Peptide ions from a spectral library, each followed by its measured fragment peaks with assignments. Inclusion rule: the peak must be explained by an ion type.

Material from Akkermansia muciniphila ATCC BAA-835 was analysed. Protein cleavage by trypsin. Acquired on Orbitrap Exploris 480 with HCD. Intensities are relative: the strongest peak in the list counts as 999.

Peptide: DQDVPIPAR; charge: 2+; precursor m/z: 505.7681
101.071 19 immonium Q
175.119 79 y(1)+
226.082 21 b(2)-H2O+
227.066 39 b(2)-NH3+
244.091 169 b(2)+
326.182 70 y(3)-NH3+
341.109 26 b(3)-H2O+
342.093 129 b(3)-NH3+
343.209 103 y(3)+
359.120 437 b(3)+
536.320 19 y(5)-NH3+
553.346 999 y(5)+
652.418 124 y(6)+
767.440 255 y(7)+
How sure: 99%